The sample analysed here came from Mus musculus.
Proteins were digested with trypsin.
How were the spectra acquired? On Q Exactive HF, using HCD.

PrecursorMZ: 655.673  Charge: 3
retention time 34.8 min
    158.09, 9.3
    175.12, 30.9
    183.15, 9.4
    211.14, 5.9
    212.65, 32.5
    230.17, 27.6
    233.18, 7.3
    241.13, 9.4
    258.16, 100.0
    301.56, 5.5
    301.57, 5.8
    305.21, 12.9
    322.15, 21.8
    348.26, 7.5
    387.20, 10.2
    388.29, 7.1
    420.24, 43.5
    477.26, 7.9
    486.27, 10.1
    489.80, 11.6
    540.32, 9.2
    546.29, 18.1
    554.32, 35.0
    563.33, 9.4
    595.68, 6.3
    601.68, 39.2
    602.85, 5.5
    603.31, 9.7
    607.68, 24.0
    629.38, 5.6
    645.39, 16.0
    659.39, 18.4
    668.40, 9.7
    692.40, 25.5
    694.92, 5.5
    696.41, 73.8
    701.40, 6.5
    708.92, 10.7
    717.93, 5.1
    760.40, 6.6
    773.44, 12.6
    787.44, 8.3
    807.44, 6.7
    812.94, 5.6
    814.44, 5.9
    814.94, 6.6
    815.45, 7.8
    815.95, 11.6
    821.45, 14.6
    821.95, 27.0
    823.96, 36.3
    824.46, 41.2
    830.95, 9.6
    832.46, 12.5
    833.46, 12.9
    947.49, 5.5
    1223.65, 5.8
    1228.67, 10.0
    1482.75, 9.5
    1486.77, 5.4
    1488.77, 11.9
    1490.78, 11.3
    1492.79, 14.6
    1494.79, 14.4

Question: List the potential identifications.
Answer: [TMTpro]-DGS[Phospho]K[TMTpro]EPIVEM[Oxidation]R
Conf.: very strong

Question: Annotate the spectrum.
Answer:
- y(1)-NH3, 158.09
- y(1), 175.12
- y(2)-CH4SO, 258.16
- tag ion, 305.21
- y(2), 322.15
- y(3)-CH4SO, 387.20
- b(1), 420.24
- b(2), 477.26
- y(4)-CH4SO, 486.27
- b(4)-H3PO4^2, 489.80
- b(3)-H3PO4, 546.29
- b(5)-H3PO4^2, 554.32
- b(6)-H3PO4^2, 602.85
- b(5)^2, 603.31
- b(7)-H3PO4^2, 659.39
- y(6)-CH4SO, 696.41
- b(8)-H3PO4^2, 708.92
- y(6), 760.40
- b(9)-H3PO4^2, 773.44

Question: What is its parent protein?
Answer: Neural cell adhesion molecule 2 (Ncam2, O35136), residues 763 to 773.

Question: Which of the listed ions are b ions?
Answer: b1, b2 and b5.

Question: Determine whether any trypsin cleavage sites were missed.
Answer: Total missed: 1 (after K4).

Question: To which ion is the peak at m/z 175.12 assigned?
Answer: At m/z 175.12 the ion is y(1), which denotes the last residue (R), charge 1+.